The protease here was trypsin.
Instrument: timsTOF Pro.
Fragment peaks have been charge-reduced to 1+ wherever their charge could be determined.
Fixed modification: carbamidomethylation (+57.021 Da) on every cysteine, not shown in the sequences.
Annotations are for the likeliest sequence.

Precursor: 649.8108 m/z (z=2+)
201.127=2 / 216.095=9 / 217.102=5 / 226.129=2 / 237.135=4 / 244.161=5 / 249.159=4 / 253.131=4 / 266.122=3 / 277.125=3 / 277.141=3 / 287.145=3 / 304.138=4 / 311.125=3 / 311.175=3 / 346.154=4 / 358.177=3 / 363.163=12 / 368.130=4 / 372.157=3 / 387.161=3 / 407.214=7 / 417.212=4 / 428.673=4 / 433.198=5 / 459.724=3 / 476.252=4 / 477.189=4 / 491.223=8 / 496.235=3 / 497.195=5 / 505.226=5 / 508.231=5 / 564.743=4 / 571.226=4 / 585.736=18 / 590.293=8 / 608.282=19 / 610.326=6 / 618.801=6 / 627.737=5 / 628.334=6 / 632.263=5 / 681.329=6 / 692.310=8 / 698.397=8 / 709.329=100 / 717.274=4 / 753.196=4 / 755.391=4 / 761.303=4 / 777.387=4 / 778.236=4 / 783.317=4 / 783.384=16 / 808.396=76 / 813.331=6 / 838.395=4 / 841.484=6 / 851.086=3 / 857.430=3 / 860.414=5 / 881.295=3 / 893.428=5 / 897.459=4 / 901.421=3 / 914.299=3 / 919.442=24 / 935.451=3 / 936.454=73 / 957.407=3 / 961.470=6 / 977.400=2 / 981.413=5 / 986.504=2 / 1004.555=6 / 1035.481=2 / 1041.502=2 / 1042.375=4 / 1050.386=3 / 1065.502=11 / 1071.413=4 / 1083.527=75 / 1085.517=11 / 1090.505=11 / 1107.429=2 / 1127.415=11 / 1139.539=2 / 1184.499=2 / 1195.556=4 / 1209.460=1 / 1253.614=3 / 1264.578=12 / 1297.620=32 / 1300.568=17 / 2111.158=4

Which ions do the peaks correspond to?
216.095: b2
363.163: b3
459.724: y8-H2O++
476.252: int FQVT
491.223: b4
590.293: b5
608.282: y5
692.310: y6-NH3
709.329: y6
808.396: y7
936.454: y8
1065.502: y9-H2O
1083.527: y9

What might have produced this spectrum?
SQFQVTNSMTR (0.99)

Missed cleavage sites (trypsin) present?
Zero missed sites.

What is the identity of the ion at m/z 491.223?
The identity of the m/z 491.223 peak is b4: the first 4 residues (SQFQ), charge 1+.

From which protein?
Epididymal-specific lipocalin-12 (Lcn12, Q6JVL5), residues 74 to 84.

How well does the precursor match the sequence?
Against the calculated m/z of 649.8115, the error is -1.1 ppm.